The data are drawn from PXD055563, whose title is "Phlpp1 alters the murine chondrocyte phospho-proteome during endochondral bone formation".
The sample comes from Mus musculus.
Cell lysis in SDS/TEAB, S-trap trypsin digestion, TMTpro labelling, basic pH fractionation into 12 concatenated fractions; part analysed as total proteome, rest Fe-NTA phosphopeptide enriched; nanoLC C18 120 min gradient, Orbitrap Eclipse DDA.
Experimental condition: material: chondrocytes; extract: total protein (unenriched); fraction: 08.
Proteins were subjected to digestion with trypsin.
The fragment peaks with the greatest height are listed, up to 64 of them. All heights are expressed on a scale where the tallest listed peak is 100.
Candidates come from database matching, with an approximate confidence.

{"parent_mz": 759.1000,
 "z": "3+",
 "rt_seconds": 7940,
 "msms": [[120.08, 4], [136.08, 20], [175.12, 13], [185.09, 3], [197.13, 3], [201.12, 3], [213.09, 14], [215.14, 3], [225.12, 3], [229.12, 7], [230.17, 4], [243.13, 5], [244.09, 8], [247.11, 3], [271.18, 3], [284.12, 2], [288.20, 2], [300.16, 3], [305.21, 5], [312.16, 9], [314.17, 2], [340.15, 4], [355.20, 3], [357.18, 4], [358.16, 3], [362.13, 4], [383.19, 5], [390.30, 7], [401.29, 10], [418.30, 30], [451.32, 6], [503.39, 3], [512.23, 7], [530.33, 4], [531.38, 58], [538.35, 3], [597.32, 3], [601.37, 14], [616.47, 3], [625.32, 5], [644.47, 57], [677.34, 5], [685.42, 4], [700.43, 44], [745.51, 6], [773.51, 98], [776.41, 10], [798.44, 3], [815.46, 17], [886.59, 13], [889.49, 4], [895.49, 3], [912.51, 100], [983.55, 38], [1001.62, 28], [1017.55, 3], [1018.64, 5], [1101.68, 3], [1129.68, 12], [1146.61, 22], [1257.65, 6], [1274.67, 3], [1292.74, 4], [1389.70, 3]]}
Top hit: (tmtpro)-LLLELDQYAPDVAELIR
Conf.: very high
Calculated monoisotopic mass: 2274.2796 Da; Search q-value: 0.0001; Protein: GPI-anchor transamidase component PIGU (Pigu, Q8K358); Protein's organism: Mus musculus; Neutral mass: 2274.278 Da; Stretches of unproven order: none
Peak identities: {"imm Y": 136.08, "y1": 175.12, "internal-PD-CO": 185.09, "internal-LD-CO": 201.12, "internal-PD": 213.09, "internal-LE-CO": 215.14, "internal-LE-H2O": 225.12, "internal-LD": 229.12, "internal-LE": 243.13, "internal-DQ": 244.09, "y2-NH3": 271.18, "internal-APD": 284.12, "y2": 288.20, "internal-VAE": 300.16, "cleaved tag": 305.21, "internal-PDV": 312.16, "internal-AEL": 314.17, "internal-ELD-H2O": 340.15, "internal-LDQ": 357.18, "internal-ELD": 358.16, "internal-APDV": 383.19, "a1": 390.30, "y3": 401.29, "b1": 418.30, "a2": 503.39, "internal-PDVAE": 512.23, "y4": 530.33, "b2": 531.38, "y5": 601.37, "a3": 616.47, "internal-PDVAEL": 625.32, "b3": 644.47, "y6": 700.43, "a4": 745.51, "b4": 773.51, "y7-NH3": 798.44, "y7": 815.46, "b5": 886.59, "y8-NH3": 895.49, "y8": 912.51, "y9": 983.55, "b6": 1001.62, "a7": 1101.68, "b7": 1129.68, "y10": 1146.61, "y11-NH3": 1257.65, "y11": 1274.67, "b8": 1292.74, "y12": 1389.70}
Looks chimeric with: (tmtpro)-EDQVIQLMNTIFSK(tmtpro) [z=3] - y1 451.32, y2 538.35, b3 677.34, y3 685.42, b4 776.41, b5 889.49, b6 1017.55